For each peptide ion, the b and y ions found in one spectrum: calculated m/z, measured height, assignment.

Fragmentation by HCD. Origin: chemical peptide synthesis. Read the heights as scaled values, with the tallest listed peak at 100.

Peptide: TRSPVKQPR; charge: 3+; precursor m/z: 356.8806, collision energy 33
175.119 75.0% y1
258.156 24.0% b2
272.172 87.1% y2
345.188 100.0% b3
399.235 13.3% b7++
400.230 47.5% y3
528.325 71.9% y4
541.309 40.6% b5
669.404 15.1% b6

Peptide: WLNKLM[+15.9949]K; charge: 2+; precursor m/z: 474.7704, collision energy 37
147.113 47.0% y1
268.167 0.8% y4++
294.148 100.0% y2
300.171 20.6% b2
325.189 4.0% y5++
381.731 4.5% y6++
407.232 73.7% y3
414.214 6.3% b3
535.327 30.7% y4
542.309 4.0% b4
649.370 73.0% y5
655.393 8.5% b5
762.454 47.4% y6

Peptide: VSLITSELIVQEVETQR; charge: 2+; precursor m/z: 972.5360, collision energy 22
175.119 21.4% y1
187.108 1.6% b2
300.192 23.8% b3
303.178 20.6% y2
404.225 67.9% y3
413.276 24.9% b4
514.324 12.2% b5
533.268 80.5% y4
601.356 4.8% b6
632.336 34.4% y5
715.878 0.4% y12++
730.398 22.5% b7
761.379 48.1% y6
766.402 3.3% y13++
822.944 5.0% y14++
843.482 45.7% b8
879.486 2.3% y15++
889.437 86.7% y7
923.002 0.4% y16++
956.566 48.8% b9
988.506 100.0% y8
1055.635 28.1% b10
1101.590 47.9% y9
1183.693 7.8% b11
1214.674 26.1% y10
1312.736 11.2% b12
1343.717 11.1% y11
1411.804 9.9% b13
1430.749 16.9% y12
1531.796 22.8% y13
1540.847 6.7% b14
1641.895 1.4% b15
1644.880 2.1% y14
1757.964 0.4% y15
1769.953 1.6% b16

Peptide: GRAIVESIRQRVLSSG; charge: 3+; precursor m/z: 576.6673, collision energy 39
163.071 50.4% y2
214.130 20.3% b2
249.163 4.7% b5++
250.103 8.6% y3
285.167 6.7% b3
313.685 7.7% b6++
398.251 31.4% b4
451.762 5.7% y8++
491.793 19.1% b9++
497.319 31.2% b5
508.304 6.5% y9++
551.820 58.6% y10++
616.341 21.0% y11++
618.357 8.7% y6
626.362 55.3% b6
665.875 62.3% y12++
683.407 8.9% b12++
713.394 31.3% b7
722.418 49.0% y13++
746.416 18.4% y7
757.936 100.0% y14++
826.478 8.8% b8

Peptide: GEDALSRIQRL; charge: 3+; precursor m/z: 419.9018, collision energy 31
132.102 5.8% y1
187.071 24.5% b2
302.098 5.1% b3
343.227 2.7% y5++
386.743 36.8% y6++
416.262 6.5% y3
443.285 30.7% y7++
478.804 52.4% y8++
529.346 4.3% y4
536.317 100.0% y9++

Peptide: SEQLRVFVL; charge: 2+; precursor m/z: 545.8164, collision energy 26
132.102 30.3% y1
217.082 30.2% b2
231.170 49.6% y2
345.140 14.2% b3
430.735 17.1% b7++
437.779 17.1% y7++
480.269 16.0% b8++
614.326 13.2% b5
633.408 18.4% y5
713.394 46.7% b6
746.492 24.0% y6
860.462 100.0% b7
874.551 61.5% y7
959.531 57.8% b8

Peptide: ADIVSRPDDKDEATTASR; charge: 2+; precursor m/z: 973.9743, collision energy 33
175.119 17.2% y1
187.071 1.9% b2
262.151 3.0% y2
300.155 20.4% b3
333.188 2.7% y3
399.224 5.4% b4
434.236 3.2% y4
486.256 2.3% b5
535.283 2.5% y5
606.321 16.3% y6
642.357 17.3% b6
653.299 2.9% y12++
671.318 0.9% b12++
731.350 2.6% y13++
735.363 47.9% y7
757.360 2.2% b14++
774.866 2.9% y14++
807.884 1.1% b15++
824.400 2.3% y15++
843.402 1.3% b16++
850.390 6.2% y8
854.437 34.0% b8
880.942 100.0% y16++
969.464 49.1% b9
978.485 51.8% y9
1093.512 26.7% y10
1097.559 3.0% b10
1208.539 1.2% y11
1212.585 21.4% b11
1305.592 23.7% y12
1341.628 4.0% b12
1412.665 1.6% b13

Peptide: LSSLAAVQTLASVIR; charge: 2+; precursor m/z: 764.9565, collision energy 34
175.119 66.2% y1
201.123 57.4% b2
288.155 23.9% b3
288.203 11.1% y2
387.271 6.6% y3
401.239 5.2% b4
472.277 15.5% b5
474.303 19.8% y4
543.314 10.0% b6
545.341 34.9% y5
642.382 5.4% b7
658.425 24.6% y6
759.472 43.0% y7
871.488 7.7% b9
887.531 100.0% y8
986.599 67.2% y9
1057.636 78.6% y10
1128.674 52.5% y11
1328.790 9.4% y13